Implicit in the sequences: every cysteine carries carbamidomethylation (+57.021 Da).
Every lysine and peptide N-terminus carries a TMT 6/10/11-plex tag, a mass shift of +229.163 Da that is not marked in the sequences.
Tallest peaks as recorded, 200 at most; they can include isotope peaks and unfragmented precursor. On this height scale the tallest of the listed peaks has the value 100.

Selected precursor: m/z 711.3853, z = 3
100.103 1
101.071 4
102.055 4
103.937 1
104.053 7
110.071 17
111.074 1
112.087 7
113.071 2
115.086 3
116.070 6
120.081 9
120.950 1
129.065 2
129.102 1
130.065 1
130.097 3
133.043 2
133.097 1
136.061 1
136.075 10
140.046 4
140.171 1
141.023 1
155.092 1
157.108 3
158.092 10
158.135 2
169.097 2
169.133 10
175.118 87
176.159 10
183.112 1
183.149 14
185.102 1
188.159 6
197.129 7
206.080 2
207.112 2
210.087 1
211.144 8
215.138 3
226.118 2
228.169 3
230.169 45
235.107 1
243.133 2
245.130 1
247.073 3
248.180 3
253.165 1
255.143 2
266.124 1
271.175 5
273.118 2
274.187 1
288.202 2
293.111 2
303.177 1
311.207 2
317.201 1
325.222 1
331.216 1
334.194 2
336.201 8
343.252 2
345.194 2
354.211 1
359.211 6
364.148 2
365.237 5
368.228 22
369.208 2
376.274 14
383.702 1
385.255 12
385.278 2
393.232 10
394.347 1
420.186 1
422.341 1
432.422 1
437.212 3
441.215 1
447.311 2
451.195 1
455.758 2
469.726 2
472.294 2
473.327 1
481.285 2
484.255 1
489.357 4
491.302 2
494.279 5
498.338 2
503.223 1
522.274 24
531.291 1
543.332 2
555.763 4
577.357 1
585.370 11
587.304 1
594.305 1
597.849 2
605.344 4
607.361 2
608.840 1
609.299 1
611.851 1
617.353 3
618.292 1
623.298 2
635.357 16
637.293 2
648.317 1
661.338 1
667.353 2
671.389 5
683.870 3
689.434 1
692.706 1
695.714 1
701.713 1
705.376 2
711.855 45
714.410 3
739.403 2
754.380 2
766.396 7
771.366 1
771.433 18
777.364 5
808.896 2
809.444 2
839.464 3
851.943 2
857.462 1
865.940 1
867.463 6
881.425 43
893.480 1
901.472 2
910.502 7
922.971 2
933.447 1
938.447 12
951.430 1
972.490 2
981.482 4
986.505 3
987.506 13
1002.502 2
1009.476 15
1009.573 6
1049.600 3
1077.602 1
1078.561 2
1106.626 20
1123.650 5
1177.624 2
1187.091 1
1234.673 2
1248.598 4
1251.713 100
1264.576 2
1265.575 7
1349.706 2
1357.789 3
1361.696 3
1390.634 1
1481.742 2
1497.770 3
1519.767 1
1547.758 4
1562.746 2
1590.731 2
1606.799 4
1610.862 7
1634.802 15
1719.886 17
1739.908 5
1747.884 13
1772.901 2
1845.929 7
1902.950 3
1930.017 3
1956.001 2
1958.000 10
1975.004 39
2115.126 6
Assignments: 101.071 (int. GA-CO), 102.055 (imm. E), 104.053 (imm. M), 112.087 (imm. R-NH3), 129.065 (int. GA), 136.075 (imm. Y), 157.108 (y1-H2O), 158.092 (y1-NH3), 169.097 (int. AP), 169.133 (int. PV-CO), 175.118 (y1), 183.149 (int. IP-CO), 197.129 (int. PV), 211.144 (int. IP), 215.138 (int. EI-CO), 226.118 (int. GAP), 230.169 (cleaved tag), 243.133 (int. EI), 245.130 (int. IM), 247.073 (int. MD), 271.175 (y2-NH3), 288.202 (y2), 365.237 (a1), 368.228 (y3-NH3), 385.255 (y3), 393.232 (b1), 455.758 (y8-NH3^2), 494.279 (a2), 498.338 (y4), 522.274 (b2), 585.370 (y5), 597.849 (y11^2), 607.361 (a3), 617.353 (b3-H2O), 635.357 (b3), 683.870 (y13^2), 705.376 (precursor-H2O^3), 714.410 (y6), 766.396 (b4), 771.433 (y7), 808.896 (b13-H2O^2), 865.940 (b14-NH3^2), 881.425 (b5), 910.502 (y8-NH3), 922.971 (b15^2), 938.447 (b6), 981.482 (a7), 1009.476 (b7), 1009.573 (y9-NH3), 1106.626 (y10-NH3), 1123.650 (y10), 1234.673 (y12-NH3), 1251.713 (y12), 1349.706 (y13-NH3), 1361.696 (b10), 1497.770 (y14), 1519.767 (a12), 1547.758 (b12), 1606.799 (a13), 1610.862 (y15), 1634.802 (b13), 1719.886 (a14), 1739.908 (y16), 1747.884 (b14), 1930.017 (a16), 1958.000 (b16)
First choice: YEIMDGAPVRGESIPIR, confident, 99%
PTMs: only the fixed ones | Mass error: +2.0 ppm | Matched intensity: 63% | Cleavages seen: 14 of 16 | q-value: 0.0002 | From protein: Uncharacterized protein (NEMVEDRAFT_v1g229200, A7S1T2) | Position in protein: 218-234 | Observed mass: 2131.134 Da

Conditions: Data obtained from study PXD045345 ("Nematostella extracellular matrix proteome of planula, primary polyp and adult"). Organism(s): Nematostella vectensis. Experimental condition: material: decellularized mesoglea (extracellular matrix). Enzyme: trypsin. Data were collected on Q Exactive.